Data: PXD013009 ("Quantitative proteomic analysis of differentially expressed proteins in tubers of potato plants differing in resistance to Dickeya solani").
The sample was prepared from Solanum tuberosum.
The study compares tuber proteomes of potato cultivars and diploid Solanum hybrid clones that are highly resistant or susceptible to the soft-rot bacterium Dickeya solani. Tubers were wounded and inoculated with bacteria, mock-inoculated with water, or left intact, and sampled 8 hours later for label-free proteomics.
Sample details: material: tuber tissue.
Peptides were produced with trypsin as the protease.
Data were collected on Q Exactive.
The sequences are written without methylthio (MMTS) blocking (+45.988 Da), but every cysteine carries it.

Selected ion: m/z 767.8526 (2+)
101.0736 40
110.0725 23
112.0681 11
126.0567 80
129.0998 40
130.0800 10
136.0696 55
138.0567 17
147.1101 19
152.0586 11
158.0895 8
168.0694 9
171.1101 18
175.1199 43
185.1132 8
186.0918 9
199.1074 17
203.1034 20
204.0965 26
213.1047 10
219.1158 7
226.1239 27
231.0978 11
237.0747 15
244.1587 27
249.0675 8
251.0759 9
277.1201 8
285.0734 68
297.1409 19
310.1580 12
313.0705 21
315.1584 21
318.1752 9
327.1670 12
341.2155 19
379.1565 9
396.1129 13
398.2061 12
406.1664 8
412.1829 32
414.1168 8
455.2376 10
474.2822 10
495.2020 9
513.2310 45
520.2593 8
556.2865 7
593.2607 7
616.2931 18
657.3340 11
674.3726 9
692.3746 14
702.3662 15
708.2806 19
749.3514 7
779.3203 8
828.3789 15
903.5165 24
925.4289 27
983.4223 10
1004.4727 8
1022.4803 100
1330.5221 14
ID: TPQADPPPDGEDAPK (prob. 0.99)
Mods: none
Molecular formula: C65H99N17O26
Mass error: -2.6 ppm
Peak assignments: 147.1101 is y1 | 171.1101 is a2 | 199.1074 is b2 | 327.1670 is b3 | 398.2061 is b4 | 412.1829 is internal-PQAD | 513.2310 is b5 | 593.2607 is b6-NH3 | 616.2931 is y6 | 828.3789 is y8 | 925.4289 is y9 | 1004.4727 is y10-H2O | 1022.4803 is y10